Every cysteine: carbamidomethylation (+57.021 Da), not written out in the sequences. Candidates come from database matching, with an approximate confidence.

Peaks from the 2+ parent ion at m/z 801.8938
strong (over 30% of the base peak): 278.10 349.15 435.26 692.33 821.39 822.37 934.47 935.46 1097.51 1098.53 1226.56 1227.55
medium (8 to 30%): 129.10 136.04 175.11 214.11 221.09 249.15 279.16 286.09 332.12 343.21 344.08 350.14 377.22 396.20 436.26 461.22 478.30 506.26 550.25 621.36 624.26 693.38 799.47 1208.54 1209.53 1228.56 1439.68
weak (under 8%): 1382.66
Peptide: YGGVEYIEAADFLR
Posterior probability: 0.99
Other contenders: -
PTMs: none
Chemical formula: C74H107N17O23
Theoretical neutral mass: 1601.7726 Da
Mass error: +0.3 ppm
Bonds covered: 12 of 13
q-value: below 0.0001
Protein match: 1,4-alpha-glucan branching enzyme GlgB (glgB, Q114I1)
Position in protein: 453-466
Species: Trichodesmium erythraeum
Observed mass: 1601.773 Da
Order taken from the database: F12-L13
Fragment matches: 175.11 is y1 +R | 435.26 is y3 +FL | 550.25 is y4 +D | 621.36 is y5 +A | 692.33 is y6 +A | 821.39 is y7 +E | 934.47 is y8 +I | 1097.51 is y9 +Y | 1226.56 is y10 +E | 1382.66 is y12 +GV | 1439.68 is y13 +G | 221.09 is b2 +YG | 278.10 is b3 +G | 377.22 is b4 +V | 506.26 is b5 +E | 1208.54 is y10-H2O | 349.15 is a4 | 478.30 is a5 | 436.26 is y3 13C | 693.38 is y6 13C | 822.37 is y7 13C | 935.46 is y8 13C | 1098.53 is y9 13C | 1227.55 is y10 13C

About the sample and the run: The sample material stems from Trichodesmium erythraeum IMS101. Sample conditions: strain: IMS101. Peptides were generated by digestion with trypsin. Measurements were performed with Orbitrap Fusion as the instrument. The fragment scans are low resolution (about ±0.5 m/z).